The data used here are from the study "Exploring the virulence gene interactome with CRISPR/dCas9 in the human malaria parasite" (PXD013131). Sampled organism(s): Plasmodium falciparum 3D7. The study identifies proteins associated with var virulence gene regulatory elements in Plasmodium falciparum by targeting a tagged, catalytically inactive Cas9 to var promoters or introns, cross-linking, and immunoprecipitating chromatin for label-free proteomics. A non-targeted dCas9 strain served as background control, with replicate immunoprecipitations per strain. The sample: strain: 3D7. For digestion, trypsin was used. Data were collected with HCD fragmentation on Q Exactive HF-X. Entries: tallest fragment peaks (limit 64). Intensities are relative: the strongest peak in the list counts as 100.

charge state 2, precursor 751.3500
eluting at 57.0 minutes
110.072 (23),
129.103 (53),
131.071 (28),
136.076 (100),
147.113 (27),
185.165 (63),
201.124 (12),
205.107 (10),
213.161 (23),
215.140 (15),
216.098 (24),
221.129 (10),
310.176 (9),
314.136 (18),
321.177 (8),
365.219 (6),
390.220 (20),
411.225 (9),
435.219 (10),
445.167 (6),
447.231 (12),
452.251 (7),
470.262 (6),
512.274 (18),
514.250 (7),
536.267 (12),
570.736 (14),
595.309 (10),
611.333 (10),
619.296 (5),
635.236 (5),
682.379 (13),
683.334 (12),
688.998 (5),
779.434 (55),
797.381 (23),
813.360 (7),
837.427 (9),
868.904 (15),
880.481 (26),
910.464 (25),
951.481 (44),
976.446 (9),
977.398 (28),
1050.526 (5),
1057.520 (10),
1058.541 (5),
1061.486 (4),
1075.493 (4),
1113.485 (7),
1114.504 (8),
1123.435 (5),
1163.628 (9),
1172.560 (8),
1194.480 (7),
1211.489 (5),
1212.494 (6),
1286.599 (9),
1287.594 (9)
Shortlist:
1. TNNDFLNFTNSSK, very high, 99%
Chemical formula: C64H96N18O24
Mass error: +0.6 ppm
Backbone bonds with an ion: 10 of 12
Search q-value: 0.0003
Protein match: Deubiquitinating enzyme MINDY-3/4 conserved domain-containing protein (PF3D7_0630600, C6KTE1)
Residues: 301-313
Organism: Plasmodium falciparum
Measured neutral mass: 1500.685 Da
Stretches of unproven order: T1-N2
Fragment ions: 147.113: y1 +K | 321.177: y3 +SS | 435.219: y4 +N | 536.267: y5 +T | 683.334: y6 +F | 797.381: y7 +N | 910.464: y8 +L | 1057.520: y9 +F | 1172.560: y10 +D | 1286.599: y11 +N | 216.098: b2 +TN | 445.167: b4 +ND | 129.103: y1-H2O | 1287.594: y11 isotope